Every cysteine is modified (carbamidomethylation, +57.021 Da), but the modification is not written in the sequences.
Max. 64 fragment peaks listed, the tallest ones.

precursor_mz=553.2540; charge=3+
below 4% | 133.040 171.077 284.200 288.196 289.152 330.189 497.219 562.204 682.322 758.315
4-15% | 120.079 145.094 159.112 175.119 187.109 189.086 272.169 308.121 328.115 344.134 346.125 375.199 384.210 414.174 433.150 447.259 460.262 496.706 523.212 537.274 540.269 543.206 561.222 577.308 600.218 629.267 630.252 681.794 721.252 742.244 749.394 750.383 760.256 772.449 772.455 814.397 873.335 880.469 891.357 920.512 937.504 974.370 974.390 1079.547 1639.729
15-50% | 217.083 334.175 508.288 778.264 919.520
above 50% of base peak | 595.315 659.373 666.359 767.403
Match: TDESGACGLTASGYIR [very strong]
Modified residues: only the fixed ones
Elemental formula: C67H108N20O27S
Precursor error: -0.7 ppm
Bond coverage: 11 of 15
Taxon: Sus scrofa
Measured neutral mass: 1656.740 Da
Residues whose order the peaks leave open: T1-D2, G5-A6, G13-I15
Explained peaks: 175.119 [y1 +R]; 508.288 [y4 +GYI]; 595.315 [y5 +S]; 666.359 [y6 +A]; 767.403 [y7 +T]; 384.210 [y7^2]; 937.504 [y9 +GL]; 217.083 [b2 +TD]; 346.125 [b3 +E]; 433.150 [b4 +S]; 561.222 [b6 +GA]; 721.252 [b7 +C]; 778.264 [b8 +G]; 891.357 [b9 +L]; 577.308 [y5-H2O]; 749.394 [y7-H2O]; 750.383 [y7-NH3]; 375.199 [y7-H2O^2]; 460.262 [y9-H2O^2]; 1079.547 [y10-H2O]; 540.269 [y10-H2O^2]; 328.115 [b3-H2O]; 543.206 [b6-H2O]; 760.256 [b8-H2O]; 873.335 [b9-H2O]; 974.390 [b10-H2O]; 189.086 [a2]; 334.175 [GYI internal]

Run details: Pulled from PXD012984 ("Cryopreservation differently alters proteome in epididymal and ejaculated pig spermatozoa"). Material from Sus scrofa domesticus was analysed. The study compares the proteome of fresh and frozen-thawed boar spermatozoa taken from the cauda epididymis and from the ejaculate of the same boars, which differ in how well they survive freezing. Four sperm sources (fresh and frozen-thawed, epididymal and ejaculated) were quantified by SWATH with three technical replicates each. Proteolytic enzyme: trypsin. Acquisition was done on TripleTOF 5600.